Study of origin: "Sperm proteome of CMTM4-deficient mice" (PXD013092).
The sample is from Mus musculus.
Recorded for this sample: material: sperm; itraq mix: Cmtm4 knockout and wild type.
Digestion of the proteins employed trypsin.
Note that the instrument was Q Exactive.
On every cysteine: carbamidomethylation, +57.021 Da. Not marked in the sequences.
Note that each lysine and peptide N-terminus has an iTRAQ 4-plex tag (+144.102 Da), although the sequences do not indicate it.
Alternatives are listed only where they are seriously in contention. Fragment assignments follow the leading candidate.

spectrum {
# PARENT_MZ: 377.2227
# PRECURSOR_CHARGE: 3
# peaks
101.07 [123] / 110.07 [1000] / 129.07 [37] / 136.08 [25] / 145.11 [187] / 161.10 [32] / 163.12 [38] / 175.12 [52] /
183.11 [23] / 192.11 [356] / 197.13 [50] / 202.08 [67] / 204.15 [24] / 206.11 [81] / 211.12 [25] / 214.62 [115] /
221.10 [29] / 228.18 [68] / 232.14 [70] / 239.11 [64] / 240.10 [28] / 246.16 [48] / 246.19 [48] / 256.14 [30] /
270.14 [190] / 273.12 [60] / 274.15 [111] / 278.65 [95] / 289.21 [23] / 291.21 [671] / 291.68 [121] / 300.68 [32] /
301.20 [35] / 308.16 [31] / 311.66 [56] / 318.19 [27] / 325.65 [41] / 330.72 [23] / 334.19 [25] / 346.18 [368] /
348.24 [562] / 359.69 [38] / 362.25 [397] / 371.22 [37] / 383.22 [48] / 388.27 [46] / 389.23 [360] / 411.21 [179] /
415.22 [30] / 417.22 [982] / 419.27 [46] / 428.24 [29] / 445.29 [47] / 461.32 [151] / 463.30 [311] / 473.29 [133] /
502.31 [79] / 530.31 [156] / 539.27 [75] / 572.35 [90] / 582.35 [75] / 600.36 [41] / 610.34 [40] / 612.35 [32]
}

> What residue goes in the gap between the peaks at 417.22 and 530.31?
A gap of 113.09 fits leucine or isoleucine (L/I), residue mass 113.08.

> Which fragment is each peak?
{"y1": 291.21, "y2": 362.25, "y3": 463.30, "y4": 600.36, "y4++": 300.68, "b1": 232.14, "b2": 346.18, "b3": 417.22, "b4": 530.31, "b5++": 334.19, "y3-H2O": 445.29, "y4-H2O": 582.35, "y4-H2O++": 291.68, "a1": 204.15, "a2": 318.19, "a3": 389.23, "a4": 502.31, "precursor-H2O+++": 371.22, "internal HT-CO": 211.12, "internal HT-H2O": 221.10, "internal HT": 239.11, "Imm-H": 110.07, "intact tag": 145.11}

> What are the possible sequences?
SNAIHTAK (99%)

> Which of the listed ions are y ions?
y1, y2, y3 and y4.

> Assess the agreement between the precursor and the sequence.
Computed m/z 377.2238, giving -2.8 ppm error.

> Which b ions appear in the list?
b1, b2, b3, b4 and b5.